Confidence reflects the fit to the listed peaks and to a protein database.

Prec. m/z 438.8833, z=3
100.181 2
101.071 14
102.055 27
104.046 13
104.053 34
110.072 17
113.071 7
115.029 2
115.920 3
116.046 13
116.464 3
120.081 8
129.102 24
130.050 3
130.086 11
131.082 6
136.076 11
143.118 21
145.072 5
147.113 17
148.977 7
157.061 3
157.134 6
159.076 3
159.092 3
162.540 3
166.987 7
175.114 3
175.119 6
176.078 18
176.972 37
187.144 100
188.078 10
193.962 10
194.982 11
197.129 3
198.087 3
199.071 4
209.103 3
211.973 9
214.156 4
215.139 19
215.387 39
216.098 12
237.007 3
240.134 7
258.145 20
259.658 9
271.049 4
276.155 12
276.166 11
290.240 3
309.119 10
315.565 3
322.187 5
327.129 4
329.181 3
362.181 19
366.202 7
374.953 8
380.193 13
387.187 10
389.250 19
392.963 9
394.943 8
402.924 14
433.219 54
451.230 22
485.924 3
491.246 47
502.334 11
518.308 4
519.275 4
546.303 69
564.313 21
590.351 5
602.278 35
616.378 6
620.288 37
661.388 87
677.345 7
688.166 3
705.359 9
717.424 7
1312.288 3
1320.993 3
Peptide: ELHALMESQEK, 99%
Modified residues: none | Calculated monoisotopic mass: 1313.6286 Da | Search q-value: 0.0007 | Protein: Probable adenylyltransferase/sulfurtransferase MoeZ (moeB, P74344) | Organism: Synechocystis sp. | Order taken from the database: E1-H3, S8-Q9
Peak identities:
101.071 Q immonium
102.055 a1
104.053 M immonium
110.072 H immonium
129.102 y1-H2O
130.086 y1-NH3
147.113 y1
198.087 int. SQ-H2O
209.103 int. HA
215.139 a2
216.098 int. SQ
258.145 y2-H2O
276.155 y2
322.187 int. LHA
362.181 b3-H2O
380.193 b3
387.187 y3-NH3
433.219 b4-H2O
451.230 b4
491.246 y4
546.303 b5-H2O
564.313 b5
602.278 y5-H2O
620.288 y5
677.345 b6-H2O

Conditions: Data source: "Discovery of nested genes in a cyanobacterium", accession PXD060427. Organism: Synechocystis sp. PCC 6803. High-density culture, rhamnose induction 24 h, bead lysis, DDM solubilisation, anti-FLAG M2 co-IP, FLAG peptide elution; Lys-C/trypsin digestion, StageTip cleanup; EASY-nLC 1200 C18 36 min gradient, Q Exactive HF DDA top7 HCD. Recorded for this sample: strain: PCC 6803 wild type; material: cells; genotype: wild type carrying rhamnose-inducible FLAG-tagged protein plasmid; medium: CD medium, high-density cultivation; time: 24 h after rhamnose induction; extract: anti-FLAG co-immunoprecipitation eluate. The protease here was trypsin. The mass spectrometer used for acquisition was Q Exactive HF. The software merged each recognised isotope cluster into one peak at charge 1.